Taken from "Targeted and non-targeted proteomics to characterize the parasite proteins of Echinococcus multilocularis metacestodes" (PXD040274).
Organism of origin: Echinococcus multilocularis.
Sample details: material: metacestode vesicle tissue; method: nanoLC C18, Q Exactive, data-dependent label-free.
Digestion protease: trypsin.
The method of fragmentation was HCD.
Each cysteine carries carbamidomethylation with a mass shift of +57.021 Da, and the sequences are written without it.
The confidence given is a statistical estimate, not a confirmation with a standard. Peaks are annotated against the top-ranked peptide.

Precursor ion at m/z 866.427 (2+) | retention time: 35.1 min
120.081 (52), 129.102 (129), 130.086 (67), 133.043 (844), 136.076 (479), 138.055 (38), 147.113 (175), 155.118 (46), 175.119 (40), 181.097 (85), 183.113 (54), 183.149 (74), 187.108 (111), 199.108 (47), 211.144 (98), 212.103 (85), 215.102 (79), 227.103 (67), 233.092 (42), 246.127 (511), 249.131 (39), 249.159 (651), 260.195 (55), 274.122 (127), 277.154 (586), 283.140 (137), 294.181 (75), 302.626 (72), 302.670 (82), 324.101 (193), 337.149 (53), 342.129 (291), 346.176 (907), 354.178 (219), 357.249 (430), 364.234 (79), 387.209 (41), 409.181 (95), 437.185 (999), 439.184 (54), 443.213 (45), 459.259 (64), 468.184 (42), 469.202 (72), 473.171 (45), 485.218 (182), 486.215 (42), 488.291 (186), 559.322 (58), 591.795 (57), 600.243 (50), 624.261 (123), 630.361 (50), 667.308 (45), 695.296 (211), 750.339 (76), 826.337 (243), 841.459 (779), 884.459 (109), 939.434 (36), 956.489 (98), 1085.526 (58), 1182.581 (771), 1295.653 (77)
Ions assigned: 437.185 -> b3 | 133.043 -> imm. C(cam) | 841.459 -> y8 | 1182.581 -> y11 | 249.159 -> a2 | 277.154 -> b2 | 246.127 -> CL-CO internal | 136.076 -> imm. Y | 357.249 -> y3 | 342.129 -> PED internal | 354.178 -> PNAA internal | 324.101 -> YC internal | 488.291 -> y4 | 485.218 -> PNAAM internal | 147.113 -> y1 | 283.140 -> PNA internal | 129.102 -> y1-H2O | 274.122 -> CL internal | 624.261 -> PEDPNA internal | 956.489 -> y9 | 211.144 -> LP internal | 212.103 -> PN internal | 1295.653 -> y12 | 183.149 -> LP-CO internal | 130.086 -> y1-NH3 | 227.103 -> PE internal | 559.322 -> y5 | 1085.526 -> y10 | 591.795 -> y11++ | 260.195 -> y2 | 439.184 -> PEDP internal | 630.361 -> y6 | 199.108 -> PE-CO internal
Peptide call: IYCLPEDPNAAMPLK (99%)
Formula: C77H122N18O23S2 | Calculated mass: 1730.8372 Da | Matched intensity: 74% | Cleavages seen: 12 of 14 | From protein: Myoferlin (EmuJ_000825200, A0A068YBK7) | Precursor neutral mass: 1730.839 Da | Order not shown by the fragments: I1-Y2, P8-N9